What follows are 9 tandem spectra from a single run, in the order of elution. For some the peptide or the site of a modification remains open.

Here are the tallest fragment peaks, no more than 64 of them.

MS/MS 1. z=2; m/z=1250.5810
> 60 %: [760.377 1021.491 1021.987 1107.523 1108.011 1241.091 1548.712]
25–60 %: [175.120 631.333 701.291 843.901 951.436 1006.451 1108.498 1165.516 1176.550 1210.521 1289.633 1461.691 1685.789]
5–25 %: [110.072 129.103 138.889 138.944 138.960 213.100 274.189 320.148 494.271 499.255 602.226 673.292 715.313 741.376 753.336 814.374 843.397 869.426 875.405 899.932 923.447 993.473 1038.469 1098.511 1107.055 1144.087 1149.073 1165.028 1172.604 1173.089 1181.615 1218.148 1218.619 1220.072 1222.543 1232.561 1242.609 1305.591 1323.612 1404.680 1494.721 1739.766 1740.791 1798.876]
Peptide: AVDGDGWLHSGDLGIMDEHGYVR picked at isotope +1 [very high]
PTMs: none | Calculated monoisotopic mass: 2498.1285 Da | Share of listed intensity explained: 69% | Precursor neutral mass: 2499.147 Da (M+1 peak)
Peak assignments: 175.120 is y1, 274.189 is y2, 494.271 is y4, 631.333 is y5, 760.377 is y6, 875.405 is y7, 1006.451 is y8, 1176.550 is y10, 1289.633 is y11, 1404.680 is y12, 1461.691 is y13, 1548.712 is y14, 1685.789 is y15, 843.397 is y15++, 1798.876 is y16, 899.932 is y16++, 1021.491 is y18++, 1107.523 is y20++, 1165.028 is y21++, 701.291 is b7, 814.374 is b8, 951.436 is b9, 1038.469 is b10, 1210.521 is b12, 1323.612 is b13, 1739.766 is b17, 1098.511 is y20-H2O++, 1305.591 is b13-H2O, 923.447 is a9, 1241.091 is precursor-H2O++, 110.072 is imm. H, 843.901 is y15++ M+1, 1021.987 is y18++ M+1

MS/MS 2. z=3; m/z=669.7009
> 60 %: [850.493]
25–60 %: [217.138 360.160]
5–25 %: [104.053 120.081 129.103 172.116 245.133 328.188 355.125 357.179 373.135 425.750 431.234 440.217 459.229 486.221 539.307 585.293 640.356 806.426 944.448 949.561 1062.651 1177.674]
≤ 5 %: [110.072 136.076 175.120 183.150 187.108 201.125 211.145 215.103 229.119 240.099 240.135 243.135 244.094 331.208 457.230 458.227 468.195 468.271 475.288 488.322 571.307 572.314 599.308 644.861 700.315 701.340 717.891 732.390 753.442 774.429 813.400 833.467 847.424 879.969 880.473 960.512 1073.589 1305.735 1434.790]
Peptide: MLDVIEQDIVPLTAHGVR picked at isotope +1 [very high]
PTMs: none | Calculated monoisotopic mass: 2005.0666 Da | Share of listed intensity explained: 79% | Precursor neutral mass: 2006.081 Da (M+1 peak)
Peak assignments: 175.120 is y1, 331.208 is y3, 468.271 is y4, 539.307 is y5, 640.356 is y6, 753.442 is y7, 850.493 is y8, 425.750 is y8++, 949.561 is y9, 475.288 is y9++, 1062.651 is y10, 1177.674 is y11, 1305.735 is y12, 1434.790 is y13, 717.891 is y13++, 774.429 is y14++, 245.133 is b2, 360.160 is b3, 459.229 is b4, 572.314 is b5, 944.448 is b8, 833.467 is y8-NH3, 644.861 is y12-NH3++, 217.138 is a2, 431.234 is a4, 183.150 is int(PL-CO), 187.108 is int(DV-CO), 201.125 is int(LD-CO), 211.145 is int(PL), 215.103 is int(DV), 229.119 is int(LD), 243.135 is int(IE), 244.094 is int(QD), 328.188 is int(LDV), 355.125 is int(EQD-H2O), 357.179 is int(QDI), 373.135 is int(EQD), 457.230 is int(DVIE), 486.221 is int(IEQD), 104.053 is imm. M, 110.072 is imm. H

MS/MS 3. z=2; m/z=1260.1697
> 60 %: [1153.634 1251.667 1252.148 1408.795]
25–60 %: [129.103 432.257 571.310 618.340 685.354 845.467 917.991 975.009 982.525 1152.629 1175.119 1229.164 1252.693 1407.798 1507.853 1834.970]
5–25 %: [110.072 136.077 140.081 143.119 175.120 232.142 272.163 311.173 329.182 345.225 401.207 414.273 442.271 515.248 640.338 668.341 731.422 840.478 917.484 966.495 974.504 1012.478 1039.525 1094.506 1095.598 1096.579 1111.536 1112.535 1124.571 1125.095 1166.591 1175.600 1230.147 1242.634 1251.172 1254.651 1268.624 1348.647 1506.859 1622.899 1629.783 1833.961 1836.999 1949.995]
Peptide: AVTGLENPDDVGVVGLHNIWSLGR picked at isotope +1 [very high]
PTMs: none | Calculated monoisotopic mass: 2517.2976 Da | Share of listed intensity explained: 59% | Precursor neutral mass: 2518.325 Da (M+1 peak)
Peak assignments: 175.120 is y1, 232.142 is y2, 345.225 is y3, 432.257 is y4, 618.340 is y5, 731.422 is y6, 845.467 is y7, 982.525 is y8, 1095.598 is y9, 1152.629 is y10, 1407.798 is y13, 1506.859 is y14, 1833.961 is y17, 917.484 is y17++, 974.504 is y18++, 272.163 is b3, 329.182 is b4, 442.271 is b5, 571.310 is b6, 685.354 is b7, 1012.478 is b10, 1111.536 is b11, 311.173 is b4-H2O, 1094.506 is b11-NH3, 143.119 is a2, 414.273 is a5, 401.207 is int(TGLE), 110.072 is imm. H, 917.991 is y17++ M+1, 975.009 is y18++ M+1, 1112.535 is b11 M+1, 1153.634 is y10 M+1, 1408.795 is y13 M+1, 1507.853 is y14 M+1, 1834.970 is y17 M+1

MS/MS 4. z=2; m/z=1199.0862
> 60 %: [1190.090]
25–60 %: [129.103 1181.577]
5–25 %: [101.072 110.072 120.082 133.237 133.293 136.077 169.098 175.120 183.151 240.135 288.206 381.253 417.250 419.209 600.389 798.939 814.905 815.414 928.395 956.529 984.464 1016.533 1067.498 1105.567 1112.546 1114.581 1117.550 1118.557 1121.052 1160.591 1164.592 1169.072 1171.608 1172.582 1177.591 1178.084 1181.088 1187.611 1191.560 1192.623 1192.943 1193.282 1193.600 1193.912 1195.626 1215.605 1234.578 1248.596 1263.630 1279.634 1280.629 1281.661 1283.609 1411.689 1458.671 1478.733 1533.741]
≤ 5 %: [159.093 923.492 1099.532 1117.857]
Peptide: RFDAWIVNDDLERAYDELR picked at isotope +1 [moderate]
Precursor neutral mass: 2396.158 Da (M+1 peak)
Peak assignments: 175.120 is y1, 288.206 is y2, 417.250 is y3, 1164.592 is y9, 1279.634 is y10, 419.209 is b3, 1117.550 is b9, 1099.532 is b9-H2O, 1190.090 is precursor-NH3++, 120.082 is imm. F, 136.077 is imm. Y, 159.093 is imm. W, 1118.557 is b9 M+1, 1280.629 is y10 M+1

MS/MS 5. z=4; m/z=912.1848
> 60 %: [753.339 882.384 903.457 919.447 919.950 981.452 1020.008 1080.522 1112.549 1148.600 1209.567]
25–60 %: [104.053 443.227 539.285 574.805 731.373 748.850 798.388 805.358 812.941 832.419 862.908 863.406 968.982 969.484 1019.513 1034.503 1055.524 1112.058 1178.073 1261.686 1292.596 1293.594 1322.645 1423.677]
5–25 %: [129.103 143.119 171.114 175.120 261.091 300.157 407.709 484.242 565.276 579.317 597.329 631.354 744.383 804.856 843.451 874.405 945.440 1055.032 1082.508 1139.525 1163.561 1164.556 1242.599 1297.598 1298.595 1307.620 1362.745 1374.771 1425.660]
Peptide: ARTTETATAMEQ(+0.98)MNATVLEVAQSAGHAAENAENAR [low] or ARTTETATAMEQMN(+0.98)ATVLEVAQSAGHAAENAENAR [very low] or ARTTETATAMEQMNATVLEVAQSAGHAAENAENAR picked at isotope +1 [very low]
Deamidation and a 13C precursor both add about 1 Da.
Precursor neutral mass: 3644.710 Da
Peak assignments, assuming the first: 175.120 is y1, 874.405 is y8, 945.440 is y9, 1082.508 is y10, 1139.525 is y11, 1297.598 is y13, 1425.660 is y14, 748.850 is y15++, 798.388 is y16++, 862.908 is y17++, 919.447 is y18++, 968.982 is y19++, 1019.513 is y20++, 1055.032 is y21++, 1112.058 is y22++, 731.373 is b7, 832.419 is b8, 903.457 is b9, 1034.503 is b10, 1163.561 is b11, 1292.596 is b12, 804.856 is b15++, 407.709 is b8-H2O++, 443.227 is b9-H2O++, 1209.567 is b23-H2O++, 300.157 is int(EVA), 104.053 is imm. M, 805.358 is b15++ M+1, 863.406 is y17++ M+1, 919.950 is y18++ M+1, 969.484 is y19++ M+1, 1020.008 is y20++ M+1, 1055.524 is y21++ M+1, 1164.556 is b11 M+1, 1293.594 is b12 M+1, 1298.595 is y13 M+1

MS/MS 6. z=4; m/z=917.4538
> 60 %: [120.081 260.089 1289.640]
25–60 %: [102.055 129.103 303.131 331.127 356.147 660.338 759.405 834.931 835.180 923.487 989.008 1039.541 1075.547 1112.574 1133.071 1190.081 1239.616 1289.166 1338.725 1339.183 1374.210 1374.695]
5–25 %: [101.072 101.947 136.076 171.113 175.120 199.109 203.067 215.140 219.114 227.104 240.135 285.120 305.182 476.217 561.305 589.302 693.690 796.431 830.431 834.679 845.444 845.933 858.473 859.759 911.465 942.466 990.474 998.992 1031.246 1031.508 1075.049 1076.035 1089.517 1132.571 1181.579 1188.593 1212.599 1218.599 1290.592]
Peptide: SDGAPTYNLAVVVDDATMGVTHVLRGDDHLSNTPK picked at isotope +1 [high]
PTMs: none | Calculated monoisotopic mass: 3664.7791 Da | Share of listed intensity explained: 52% | Precursor neutral mass: 3665.786 Da (M+1 peak)
Peak assignments: 796.431 is y7, 911.465 is y8, 1239.616 is y11, 845.444 is y15++, 923.487 is y17++, 989.008 is y18++, 1039.541 is y19++, 1075.049 is y20++, 1132.571 is y21++, 1190.081 is y22++, 1289.166 is y24++, 859.759 is y24+++, 1374.210 is y26++, 1112.574 is y31+++, 203.067 is b2, 260.089 is b3, 331.127 is b4, 990.474 is b10, 1089.517 is b11, 1188.593 is b12, 129.103 is y1-H2O, 1181.579 is y22-NH3++, 303.131 is a4, 476.217 is int(PTYN), 589.302 is int(PTYNL), 660.338 is int(PTYNLA), 136.076 is imm. Y, 1075.547 is y20++ M+1, 1133.071 is y21++ M+1

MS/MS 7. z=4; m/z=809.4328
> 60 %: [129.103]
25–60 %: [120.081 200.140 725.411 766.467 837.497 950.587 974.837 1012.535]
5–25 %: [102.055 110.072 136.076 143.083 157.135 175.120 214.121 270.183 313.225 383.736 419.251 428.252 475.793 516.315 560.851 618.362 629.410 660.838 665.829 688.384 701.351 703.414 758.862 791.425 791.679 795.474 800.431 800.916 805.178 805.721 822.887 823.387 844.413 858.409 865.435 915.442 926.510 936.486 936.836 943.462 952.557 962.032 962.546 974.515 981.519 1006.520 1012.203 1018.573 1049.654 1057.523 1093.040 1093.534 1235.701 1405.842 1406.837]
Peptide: AKLDSADNRLMDNAEALGLDAVLAHIEVLR picked at isotope +1 [high]
PTMs: none | Calculated monoisotopic mass: 3232.6874 Da | Share of listed intensity explained: 56% | Precursor neutral mass: 3233.702 Da (M+1 peak)
Peak assignments: 175.120 is y1, 516.315 is y4, 629.410 is y5, 766.467 is y6, 383.736 is y6++, 837.497 is y7, 419.251 is y7++, 950.587 is y8, 475.793 is y8++, 1049.654 is y9, 560.851 is y10++, 1235.701 is y11, 618.362 is y11++, 1405.842 is y13, 703.414 is y13++, 795.474 is y15++, 952.557 is y18++, 974.515 is y27+++, 1012.203 is y28+++, 791.425 is y29++++, 200.140 is b2, 313.225 is b3, 428.252 is b4, 701.351 is b7, 665.829 is b12++, 822.887 is b15++, 858.409 is b16++, 943.462 is b18++, 1057.523 is b20++, 1093.040 is b21++, 102.055 is imm. E, 110.072 is imm. H, 791.679 is y29++++ M+1, 823.387 is b15++ M+1, 1012.535 is y28+++ M+1, 1093.534 is b21++ M+1, 1406.837 is y13 M+1

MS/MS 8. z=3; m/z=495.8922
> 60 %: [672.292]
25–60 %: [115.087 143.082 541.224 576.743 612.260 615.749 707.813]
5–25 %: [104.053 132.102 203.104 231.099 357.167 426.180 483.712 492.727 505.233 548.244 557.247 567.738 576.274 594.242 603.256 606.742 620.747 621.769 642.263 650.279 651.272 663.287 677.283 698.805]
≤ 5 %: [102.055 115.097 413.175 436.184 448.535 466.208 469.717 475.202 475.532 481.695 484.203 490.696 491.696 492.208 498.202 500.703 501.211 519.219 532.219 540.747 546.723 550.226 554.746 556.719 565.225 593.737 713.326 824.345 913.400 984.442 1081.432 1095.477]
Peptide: AATEEAAEALIDML plus a potassium ion in place of a proton (+37.956 Da), site not determined [low]
Precursor neutral mass: 1484.655 Da
Peak assignments: 132.102 is y1, 713.326 is y6, 913.400 is y8, 984.442 is y9, 143.082 is b2, 824.345 is y7-H2O, 1095.477 is y10-H2O, 484.203 is b5-H2O, 115.087 is a2, 102.055 is imm. E, 104.053 is imm. M

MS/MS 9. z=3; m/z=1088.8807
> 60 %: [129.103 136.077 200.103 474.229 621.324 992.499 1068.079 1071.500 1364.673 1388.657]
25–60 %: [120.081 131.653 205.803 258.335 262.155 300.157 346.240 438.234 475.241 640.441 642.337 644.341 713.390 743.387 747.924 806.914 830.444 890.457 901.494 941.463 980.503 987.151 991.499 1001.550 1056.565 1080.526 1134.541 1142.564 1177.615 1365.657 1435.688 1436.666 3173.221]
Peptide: AQAESALDATIAVLADAM(+15.99)AAGESVTFTGFGSFK picked at isotope +1 [low]
Precursor neutral mass: 3263.620 Da (M+1 peak)
Peak assignments: 438.234 is y4, 642.337 is y6, 743.387 is y7, 890.457 is y8, 991.499 is y9, 1177.615 is y11, 200.103 is b2, 1142.564 is b12, 129.103 is y1-H2O, 120.081 is imm. F, 992.499 is y9 M+1

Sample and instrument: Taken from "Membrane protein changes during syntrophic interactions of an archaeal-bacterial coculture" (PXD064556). Organisms in this study: Nitratidesulfovibrio vulgaris str. Hildenborough and Methanococcus maripaludis S2. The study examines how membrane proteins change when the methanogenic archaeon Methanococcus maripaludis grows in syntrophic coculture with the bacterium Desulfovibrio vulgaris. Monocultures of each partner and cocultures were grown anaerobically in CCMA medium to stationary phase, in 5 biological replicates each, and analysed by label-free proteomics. Sample details: material: whole cells; medium: CCMA medium, anaerobic, 37 °C; time: stationary phase. Digest: trypsin. Acquired on Orbitrap Exploris 480 with HCD.